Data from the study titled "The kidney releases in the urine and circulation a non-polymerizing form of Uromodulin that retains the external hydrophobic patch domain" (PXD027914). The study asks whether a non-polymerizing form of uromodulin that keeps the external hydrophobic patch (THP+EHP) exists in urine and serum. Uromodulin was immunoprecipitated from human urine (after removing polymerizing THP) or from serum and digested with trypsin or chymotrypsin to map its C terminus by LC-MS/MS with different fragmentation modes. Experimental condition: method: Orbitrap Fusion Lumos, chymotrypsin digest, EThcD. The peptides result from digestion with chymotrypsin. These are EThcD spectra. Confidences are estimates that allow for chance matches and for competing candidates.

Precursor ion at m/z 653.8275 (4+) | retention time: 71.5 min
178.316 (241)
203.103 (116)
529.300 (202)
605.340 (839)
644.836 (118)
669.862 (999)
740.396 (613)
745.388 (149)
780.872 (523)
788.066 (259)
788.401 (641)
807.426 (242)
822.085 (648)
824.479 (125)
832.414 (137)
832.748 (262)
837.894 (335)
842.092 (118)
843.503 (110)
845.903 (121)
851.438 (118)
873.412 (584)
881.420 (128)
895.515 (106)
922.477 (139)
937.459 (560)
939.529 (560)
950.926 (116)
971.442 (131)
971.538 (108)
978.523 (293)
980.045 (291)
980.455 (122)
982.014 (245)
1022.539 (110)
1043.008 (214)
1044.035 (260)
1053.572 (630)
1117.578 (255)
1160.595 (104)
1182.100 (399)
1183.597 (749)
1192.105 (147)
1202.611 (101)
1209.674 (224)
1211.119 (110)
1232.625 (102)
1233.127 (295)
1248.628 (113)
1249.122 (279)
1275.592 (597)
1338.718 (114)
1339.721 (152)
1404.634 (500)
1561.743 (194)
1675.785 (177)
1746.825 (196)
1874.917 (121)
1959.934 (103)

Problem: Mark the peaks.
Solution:
| m/z | ion |
|---|---|
| 845.903 | y13++ |
| 881.420 | y14++ +A |
| 1275.592 | z10 |
| 1404.634 | z11 +E |
| 780.872 | z12++ +R |
| 837.894 | z13++ +N |
| 873.412 | z14++ +A |
| 937.459 | z15++ +K |
| 1043.008 | z17++ +NP |
| 1183.597 | z20++ +APL |
| 832.414 | z21+++ +E |
| 529.300 | c5 |
| 740.396 | c7 +NP |
| 939.529 | c9 +KA |
| 1053.572 | c10 +N |
| 1209.674 | c11 +R |
| 605.340 | c11++ |
| 1338.718 | c12 +E |
| 669.862 | c12++ |
| 807.426 | c14++ +KM[+15.9949] |
| 978.523 | c17++ +TQI |
| 1044.035 | c18++ +M |
| 1117.578 | c19++ +F |
| 745.388 | c19+++ |
| 1182.100 | c20++ +E |
| 788.401 | c20+++ |
| 1232.625 | c21++ +T |
| 822.085 | c21+++ |
| 1561.743 | z12+H |
| 1675.785 | z13+H |
| 1746.825 | z14+H |
| 1874.917 | z15+H |
| 203.103 | a2 |
| 832.748 | z21+++ 13C |
| 1339.721 | c12 13C |

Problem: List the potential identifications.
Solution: TEAPLNPKANREKM[+15.9949]TQIMFETF
Reliability: high